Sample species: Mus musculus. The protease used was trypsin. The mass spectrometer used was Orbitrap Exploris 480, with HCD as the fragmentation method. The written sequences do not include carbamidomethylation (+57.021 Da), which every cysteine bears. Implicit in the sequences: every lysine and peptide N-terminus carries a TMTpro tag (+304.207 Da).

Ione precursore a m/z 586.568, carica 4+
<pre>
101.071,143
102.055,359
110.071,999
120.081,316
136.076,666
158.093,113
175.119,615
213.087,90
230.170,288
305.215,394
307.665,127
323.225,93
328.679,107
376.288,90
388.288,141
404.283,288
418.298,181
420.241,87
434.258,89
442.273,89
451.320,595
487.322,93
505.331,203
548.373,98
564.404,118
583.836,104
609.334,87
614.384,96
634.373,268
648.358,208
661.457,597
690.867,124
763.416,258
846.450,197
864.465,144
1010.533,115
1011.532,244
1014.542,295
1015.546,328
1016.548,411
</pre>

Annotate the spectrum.
451.320 is y1, 564.404 is y2, 661.457 is y3, 609.334 is y8 2+, 690.867 is y9 2+, 404.283 is b1, 505.331 is b2, 634.373 is b3, 763.416 is b4, 864.465 is b5, 487.322 is b2-H2O, 846.450 is b5-H2O, 376.288 is a1, 102.055 is immonium E, 110.071 is immonium H, 136.076 is immonium Y, 305.215 is cleaved tag

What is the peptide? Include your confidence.
* VTEETVYTCTGHPLK | secure, 99%

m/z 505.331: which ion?
The signal at m/z 505.331 is annotated b2: the first 2 residues (VT), charge 1+.

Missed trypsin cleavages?
No missed cleavages.

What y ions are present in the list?
y1, y2, y3, y8 and y9.

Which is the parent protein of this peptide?
Replication factor C subunit 5 (Rfc5, Q9D0F6), residues 229 to 243.